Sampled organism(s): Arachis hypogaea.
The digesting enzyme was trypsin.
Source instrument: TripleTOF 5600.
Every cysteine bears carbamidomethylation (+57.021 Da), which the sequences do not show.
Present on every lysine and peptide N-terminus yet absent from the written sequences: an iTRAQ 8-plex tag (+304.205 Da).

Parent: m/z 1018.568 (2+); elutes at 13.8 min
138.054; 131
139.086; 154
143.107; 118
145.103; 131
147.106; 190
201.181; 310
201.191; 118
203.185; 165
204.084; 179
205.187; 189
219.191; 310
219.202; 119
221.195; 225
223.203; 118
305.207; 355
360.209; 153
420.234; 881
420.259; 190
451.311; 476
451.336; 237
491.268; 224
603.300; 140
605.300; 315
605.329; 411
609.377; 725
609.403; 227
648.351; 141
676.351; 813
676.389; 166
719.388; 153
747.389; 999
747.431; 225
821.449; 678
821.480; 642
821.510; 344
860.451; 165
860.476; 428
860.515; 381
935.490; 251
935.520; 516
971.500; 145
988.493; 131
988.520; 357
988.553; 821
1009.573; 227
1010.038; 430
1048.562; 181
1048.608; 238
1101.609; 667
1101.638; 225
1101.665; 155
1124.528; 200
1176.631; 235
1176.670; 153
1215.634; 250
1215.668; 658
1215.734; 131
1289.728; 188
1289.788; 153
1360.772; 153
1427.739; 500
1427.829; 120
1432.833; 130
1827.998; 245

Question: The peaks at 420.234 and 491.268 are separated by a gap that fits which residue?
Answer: The step is 71.034; alanine (A) has residue mass 71.037 and matches it.

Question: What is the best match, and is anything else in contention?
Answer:
1) DANAALQINPDSAK - 99%

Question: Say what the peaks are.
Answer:
mz,ion
451.31,y1
609.38,y3
821.48,y5
935.52,y6
1048.61,y7
1176.67,y8
1289.73,y9
1360.77,y10
420.23,b1
491.27,b2
605.33,b3
676.35,b4
747.39,b5
860.48,b6
988.55,b7
1101.61,b8
1215.67,b9
1427.74,b11
971.50,b7-NH3
1009.57,prec-H2O²⁺
1010.04,prec-NH3²⁺

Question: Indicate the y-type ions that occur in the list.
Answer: y1, y3, y5, y6, y7, y8, y9 and y10.